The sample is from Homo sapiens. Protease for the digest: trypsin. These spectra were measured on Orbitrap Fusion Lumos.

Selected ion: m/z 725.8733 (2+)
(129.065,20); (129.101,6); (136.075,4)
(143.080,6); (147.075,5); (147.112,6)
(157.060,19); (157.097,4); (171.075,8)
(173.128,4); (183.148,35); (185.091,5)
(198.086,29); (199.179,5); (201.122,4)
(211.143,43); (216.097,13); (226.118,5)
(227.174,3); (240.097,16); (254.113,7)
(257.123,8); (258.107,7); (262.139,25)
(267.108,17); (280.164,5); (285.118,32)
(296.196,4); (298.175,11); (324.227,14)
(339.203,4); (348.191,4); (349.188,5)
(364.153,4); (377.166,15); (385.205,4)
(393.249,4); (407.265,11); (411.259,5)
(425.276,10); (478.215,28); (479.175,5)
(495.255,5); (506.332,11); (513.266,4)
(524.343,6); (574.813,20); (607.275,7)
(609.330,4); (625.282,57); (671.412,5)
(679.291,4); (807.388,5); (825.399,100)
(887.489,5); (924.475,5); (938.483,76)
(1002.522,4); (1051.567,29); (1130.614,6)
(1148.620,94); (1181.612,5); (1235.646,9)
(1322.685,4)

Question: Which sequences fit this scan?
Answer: GASSPLITVFTDDK - high, 99%

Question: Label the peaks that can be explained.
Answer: 147.112 [y1]; 262.139 [y2]; 377.166 [y3]; 478.215 [y4]; 625.282 [y5]; 825.399 [y7]; 938.483 [y8]; 1051.567 [y9]; 1148.620 [y10]; 574.813 [y10++]; 1235.646 [y11]; 1322.685 [y12]; 129.065 [b2]; 216.097 [b3]; 513.266 [b6]; 129.101 [y1-H2O]; 607.275 [y5-H2O]; 807.388 [y7-H2O]; 1130.614 [y10-H2O]; 198.086 [b3-H2O]; 285.118 [b4-H2O]; 495.255 [b6-H2O]; 157.097 [int(SP-CO)]; 173.128 [int(TV-CO)]; 183.148 [int(PL-CO)]; 185.091 [int(SP)]; 199.179 [int(LI-CO)]; 201.122 [int(TV)]; 211.143 [int(PL)]; 227.174 [int(LI)]; 280.164 [int(SPL-H2O)]; 298.175 [int(SPL)]; 324.227 [int(PLI)]; 348.191 [int(TVF)]; 385.205 [int(SSPL)]; 411.259 [int(SPLI)]; 425.276 [int(PLIT)]; 479.175 [int(FTDD)]; 524.343 [int(PLITV)]; 671.412 [int(PLITVF)]

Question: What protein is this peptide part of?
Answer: BOS complex subunit NOMO1 (NOMO1, Q15155), residues 822 to 835; it is shared, with other genes numbering 2.